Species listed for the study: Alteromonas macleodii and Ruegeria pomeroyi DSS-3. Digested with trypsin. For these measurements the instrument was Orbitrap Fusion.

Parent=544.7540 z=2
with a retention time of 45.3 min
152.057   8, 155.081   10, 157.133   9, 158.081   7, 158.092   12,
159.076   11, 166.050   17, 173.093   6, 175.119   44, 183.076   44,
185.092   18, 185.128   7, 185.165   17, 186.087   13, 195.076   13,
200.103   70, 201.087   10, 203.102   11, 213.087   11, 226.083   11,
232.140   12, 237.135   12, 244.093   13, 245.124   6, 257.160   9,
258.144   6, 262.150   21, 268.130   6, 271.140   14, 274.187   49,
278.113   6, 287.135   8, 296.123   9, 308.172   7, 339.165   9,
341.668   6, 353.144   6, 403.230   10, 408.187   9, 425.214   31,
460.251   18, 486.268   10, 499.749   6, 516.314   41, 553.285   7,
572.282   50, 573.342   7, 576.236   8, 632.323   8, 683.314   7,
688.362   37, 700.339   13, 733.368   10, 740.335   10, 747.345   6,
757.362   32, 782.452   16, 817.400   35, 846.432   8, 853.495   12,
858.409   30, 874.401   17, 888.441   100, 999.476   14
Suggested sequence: ETTGQFYSR
Est. probability: 0.99
Close rivals: none found
Modifications: none | Molecular formula: C47H69N13O17 | Monoisotopic mass: 1087.4934 Da | Precursor error: +0.0 ppm | Bond coverage: 7 of 8 | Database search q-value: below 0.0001 | Organism: Ruegeria pomeroyi
Matched peaks:
- 175.119: y1
- 262.150: y2
- 425.214: y3
- 572.282: y4
- 700.339: y5
- 757.362: y6
- 858.409: y7
- 158.092: y1-NH3
- 245.124: y2-NH3
- 408.187: y3-NH3
- 683.314: y5-NH3
- 341.668: y5-H2O++
- 740.335: y6-NH3
- 213.087: b2-H2O
- 203.102: a2
- 287.135: int. TGQ
Probable co-eluting peptide: AQAEGDIEVR/2 at m/z 544.27, with b2 200.103, b3 271.140, y2 274.187, y3 403.230, y4 516.314, y6 688.362, y7 817.400, y8 888.441